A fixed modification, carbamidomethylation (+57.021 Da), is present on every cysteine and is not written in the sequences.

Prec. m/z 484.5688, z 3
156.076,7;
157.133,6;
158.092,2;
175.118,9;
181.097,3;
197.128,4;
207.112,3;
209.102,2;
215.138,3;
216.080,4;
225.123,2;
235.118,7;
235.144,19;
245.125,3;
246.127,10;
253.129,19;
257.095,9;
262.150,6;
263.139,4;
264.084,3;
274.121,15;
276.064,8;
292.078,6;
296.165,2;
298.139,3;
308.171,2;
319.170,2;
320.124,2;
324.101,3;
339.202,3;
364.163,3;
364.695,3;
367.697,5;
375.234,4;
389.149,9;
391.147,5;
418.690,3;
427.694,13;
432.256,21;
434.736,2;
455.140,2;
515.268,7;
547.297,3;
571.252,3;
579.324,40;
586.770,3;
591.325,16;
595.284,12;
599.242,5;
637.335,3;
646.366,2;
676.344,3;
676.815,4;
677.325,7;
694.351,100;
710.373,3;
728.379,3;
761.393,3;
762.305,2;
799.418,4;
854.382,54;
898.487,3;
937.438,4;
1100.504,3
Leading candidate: VYCMVAHPLQPH
Confidence: 99%
PTMs: only the fixed ones
Chemical formula: C65H98N18O16S2
Calculated mass: 1450.6850 Da
Mass error: -0.3 ppm
Intensity explained: 25%
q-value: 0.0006
Precursor neutral mass: 1450.685 Da
Peptide ends: one end was not made by the enzyme
Order not fixed by the main ion series: P8-Q10
Marked peaks: y1 (156.076), y2-H2O (235.118), a2 (235.144), b2-H2O (245.125), y2 (253.129), b2 (263.139), y5++ (296.165), int. VAH (308.171), int. PLQ (339.202), y3-NH3 (364.163), y6++ (364.695), int. CMV (391.147), int. YCM (455.140), y9++ (515.268), y10-NH3++ (586.770), y5 (591.325), y10++ (595.284), y11++ (676.815), y6 (728.379), y7 (799.418), y8 (898.487)

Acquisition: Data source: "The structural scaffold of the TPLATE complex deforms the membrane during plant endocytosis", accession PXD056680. Species of origin: Arabidopsis thaliana. Digestion of the proteins employed trypsin.